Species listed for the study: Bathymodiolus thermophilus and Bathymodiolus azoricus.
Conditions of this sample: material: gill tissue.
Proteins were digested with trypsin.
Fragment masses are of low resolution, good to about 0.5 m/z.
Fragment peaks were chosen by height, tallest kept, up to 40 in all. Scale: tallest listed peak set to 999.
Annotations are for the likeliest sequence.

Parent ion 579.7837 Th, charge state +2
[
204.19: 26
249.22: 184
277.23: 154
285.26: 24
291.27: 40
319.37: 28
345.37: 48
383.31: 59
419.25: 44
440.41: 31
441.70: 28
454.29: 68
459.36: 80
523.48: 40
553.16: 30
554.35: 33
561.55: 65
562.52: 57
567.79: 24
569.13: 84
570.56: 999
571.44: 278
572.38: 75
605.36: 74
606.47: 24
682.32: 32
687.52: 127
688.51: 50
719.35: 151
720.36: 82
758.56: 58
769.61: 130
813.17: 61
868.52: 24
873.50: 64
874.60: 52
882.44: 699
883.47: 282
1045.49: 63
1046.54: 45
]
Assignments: 204.19 = y_2 +GK; 291.27 = y_3 +S; 419.25 = y_4 +Q; 605.36 = y_5 +W; 719.35 = y_6 +N; 882.44 = y_7 +Y; 441.70 = y_7²⁺; 1045.49 = y_8 +Y; 523.48 = y_8²⁺; 277.23 = b_2 +IY; 554.35 = b_4 +YN; 868.52 = b_6 +WQ; 249.22 = a_2; 570.56 = prec-H2O²⁺; 606.47 = y_5 13C; 720.36 = y_6 13C; 883.47 = y_7 13C; 1046.54 = y_8 13C
Match: IYYNWQSGK
Match confidence: 0.99
Could also be: none found
Molecular formula: C55H75N13O15
Calculated mass: 1157.5506 Da
Mass error: +2.0 ppm
Explained intensity: 66%
Cleavages seen: 7 of 8
Residues whose order the peaks leave open: G8-K9